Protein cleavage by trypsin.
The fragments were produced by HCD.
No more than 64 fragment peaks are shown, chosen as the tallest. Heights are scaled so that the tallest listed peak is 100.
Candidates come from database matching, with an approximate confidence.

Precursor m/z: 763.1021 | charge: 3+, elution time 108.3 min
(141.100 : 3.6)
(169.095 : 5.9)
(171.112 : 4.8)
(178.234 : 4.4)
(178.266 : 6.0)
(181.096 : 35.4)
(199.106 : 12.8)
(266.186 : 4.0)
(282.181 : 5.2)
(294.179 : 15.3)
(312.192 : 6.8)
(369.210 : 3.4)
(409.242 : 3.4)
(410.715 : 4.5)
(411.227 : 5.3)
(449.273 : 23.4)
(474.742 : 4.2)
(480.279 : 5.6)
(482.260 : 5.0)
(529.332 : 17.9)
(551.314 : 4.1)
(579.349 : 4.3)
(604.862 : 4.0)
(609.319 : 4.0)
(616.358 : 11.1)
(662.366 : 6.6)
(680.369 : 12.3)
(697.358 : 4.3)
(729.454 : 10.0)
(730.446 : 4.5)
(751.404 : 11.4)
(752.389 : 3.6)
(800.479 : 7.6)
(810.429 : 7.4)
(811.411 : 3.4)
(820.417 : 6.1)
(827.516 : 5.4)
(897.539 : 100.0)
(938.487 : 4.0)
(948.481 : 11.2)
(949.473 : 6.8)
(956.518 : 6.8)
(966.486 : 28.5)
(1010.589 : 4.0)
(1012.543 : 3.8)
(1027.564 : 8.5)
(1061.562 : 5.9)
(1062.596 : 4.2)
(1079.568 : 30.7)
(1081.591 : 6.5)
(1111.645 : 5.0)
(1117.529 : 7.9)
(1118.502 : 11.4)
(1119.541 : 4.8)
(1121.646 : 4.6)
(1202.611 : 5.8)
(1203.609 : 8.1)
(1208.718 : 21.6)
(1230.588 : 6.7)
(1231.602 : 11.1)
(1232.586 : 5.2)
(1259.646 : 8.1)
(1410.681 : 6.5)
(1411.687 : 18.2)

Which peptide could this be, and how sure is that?
#1 APTPLAEASQIPTIPALSPLTAK [high, 99%]

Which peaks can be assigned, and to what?
897.539 → y9
181.096 → int(PT-H2O)
1079.568 → b11
966.486 → b10
449.273 → y9++
1208.718 → y12
529.332 → y5
294.179 → int(TPL-H2O)
199.106 → int(PT)
680.369 → b7
751.404 → b8
948.481 → b10-H2O
616.358 → y6
729.454 → y7
1259.646 → b13-H2O
800.479 → y8
312.192 → int(TPL)
949.473 → b10-NH3
820.417 → b9-H2O
1061.562 → b11-H2O
169.095 → b2
480.279 → b5
282.181 → int(PLA)
482.260 → int(PLAEA)
171.112 → int(PT-CO)
579.349 → int(PALSPL)
551.314 → b6
938.487 → a10
604.862 → y12++
609.319 → int(PTPLAE)
141.100 → a2
369.210 → int(PALS)
409.242 → int(PTPL)

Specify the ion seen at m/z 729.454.
mz=729.454; ion=y7; description=the last 7 residues (LSPLTAK), charge 1+

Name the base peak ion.
The identity of the m/z 897.539 peak is y9: the last 9 residues (PALSPLTAK), charge 1+.

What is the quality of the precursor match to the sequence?
Error in ppm: +0.4 (calculated m/z 763.1018).

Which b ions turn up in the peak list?
b2, b5, b6, b7, b8, b10 and b11.